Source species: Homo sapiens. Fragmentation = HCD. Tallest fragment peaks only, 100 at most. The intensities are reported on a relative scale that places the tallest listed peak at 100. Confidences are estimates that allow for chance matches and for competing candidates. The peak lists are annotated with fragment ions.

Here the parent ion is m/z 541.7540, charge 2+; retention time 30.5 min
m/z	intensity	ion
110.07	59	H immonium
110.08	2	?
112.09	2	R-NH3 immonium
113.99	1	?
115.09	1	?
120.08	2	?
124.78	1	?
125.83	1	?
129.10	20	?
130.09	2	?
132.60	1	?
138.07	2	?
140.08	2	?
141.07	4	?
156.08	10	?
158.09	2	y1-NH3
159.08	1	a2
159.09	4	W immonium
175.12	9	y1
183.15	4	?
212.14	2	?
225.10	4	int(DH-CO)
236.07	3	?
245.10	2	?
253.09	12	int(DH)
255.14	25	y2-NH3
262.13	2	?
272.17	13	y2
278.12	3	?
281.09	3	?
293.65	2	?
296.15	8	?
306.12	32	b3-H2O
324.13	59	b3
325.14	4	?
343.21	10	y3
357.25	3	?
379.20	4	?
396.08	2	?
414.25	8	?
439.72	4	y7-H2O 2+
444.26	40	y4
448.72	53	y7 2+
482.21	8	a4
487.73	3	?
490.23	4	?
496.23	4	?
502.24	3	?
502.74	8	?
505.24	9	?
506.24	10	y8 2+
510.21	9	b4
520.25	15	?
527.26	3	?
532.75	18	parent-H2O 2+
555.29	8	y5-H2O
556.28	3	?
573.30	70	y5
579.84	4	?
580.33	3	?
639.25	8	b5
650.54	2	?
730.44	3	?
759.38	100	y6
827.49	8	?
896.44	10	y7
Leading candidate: ADHWETAPR
P(correct): 99%
Modifications: none | Formula: C47H67N15O15 | Monoisotopic mass: 1081.4941 Da | Precursor mass error: -0.6 ppm | Explained intensity: 77% | Cleavages seen: 8 of 8 | Protein: YLP motif-containing protein 1 (YLPM1, P49750) | Residues: 1984-1992 | Taxon: Homo sapiens | Observed mass: 1081.493 Da | Order taken from the database: none